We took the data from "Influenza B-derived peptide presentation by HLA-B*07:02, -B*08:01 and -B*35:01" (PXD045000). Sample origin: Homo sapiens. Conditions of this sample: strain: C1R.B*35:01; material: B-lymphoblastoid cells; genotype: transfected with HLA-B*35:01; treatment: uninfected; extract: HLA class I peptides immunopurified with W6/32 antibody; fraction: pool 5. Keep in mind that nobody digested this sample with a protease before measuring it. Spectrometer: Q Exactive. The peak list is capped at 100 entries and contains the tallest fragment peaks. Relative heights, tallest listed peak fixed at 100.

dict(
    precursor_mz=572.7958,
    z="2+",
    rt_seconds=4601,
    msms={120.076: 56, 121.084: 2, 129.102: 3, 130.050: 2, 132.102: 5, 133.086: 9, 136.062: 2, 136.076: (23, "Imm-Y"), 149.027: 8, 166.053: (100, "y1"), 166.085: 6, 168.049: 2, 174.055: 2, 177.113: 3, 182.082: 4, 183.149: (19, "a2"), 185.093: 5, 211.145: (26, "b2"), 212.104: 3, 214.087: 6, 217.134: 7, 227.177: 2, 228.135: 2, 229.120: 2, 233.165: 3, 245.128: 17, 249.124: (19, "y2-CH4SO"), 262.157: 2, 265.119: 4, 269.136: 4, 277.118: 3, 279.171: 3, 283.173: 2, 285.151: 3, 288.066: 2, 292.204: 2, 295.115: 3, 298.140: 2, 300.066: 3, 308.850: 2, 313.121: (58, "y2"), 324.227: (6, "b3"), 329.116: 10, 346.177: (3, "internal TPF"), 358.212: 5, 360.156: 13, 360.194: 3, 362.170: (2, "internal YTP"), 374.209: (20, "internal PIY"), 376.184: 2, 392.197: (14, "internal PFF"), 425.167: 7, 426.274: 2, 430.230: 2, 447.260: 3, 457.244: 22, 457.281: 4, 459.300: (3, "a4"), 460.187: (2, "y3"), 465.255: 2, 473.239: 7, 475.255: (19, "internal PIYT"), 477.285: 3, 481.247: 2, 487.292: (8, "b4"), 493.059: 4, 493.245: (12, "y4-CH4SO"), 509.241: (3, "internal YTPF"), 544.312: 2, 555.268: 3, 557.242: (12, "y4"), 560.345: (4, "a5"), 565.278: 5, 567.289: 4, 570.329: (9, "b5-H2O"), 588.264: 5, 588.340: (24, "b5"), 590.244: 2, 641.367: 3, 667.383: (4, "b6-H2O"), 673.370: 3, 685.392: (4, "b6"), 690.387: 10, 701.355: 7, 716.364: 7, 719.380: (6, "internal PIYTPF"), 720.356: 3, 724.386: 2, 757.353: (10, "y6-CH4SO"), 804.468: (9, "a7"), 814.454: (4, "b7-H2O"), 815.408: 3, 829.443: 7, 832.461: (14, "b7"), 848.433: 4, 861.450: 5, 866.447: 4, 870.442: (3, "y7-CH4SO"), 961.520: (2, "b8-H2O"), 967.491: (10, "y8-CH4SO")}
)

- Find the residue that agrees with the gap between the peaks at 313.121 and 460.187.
  For a gap of 147.066, the match is phenylalanine (F), with residue mass 147.068.

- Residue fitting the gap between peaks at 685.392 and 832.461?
  Gap of 147.069 observed, consistent with residue mass 147.068 for phenylalanine (F).

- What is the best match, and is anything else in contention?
  1. IPIYTPFFM[Oxidation] 0.99
Likely also present: DPFIDLNYM[Oxidation], 2+, precursor 572.26. Ions: y2 329.116, b3 360.156, b4 473.239, b5 588.264, b6 701.355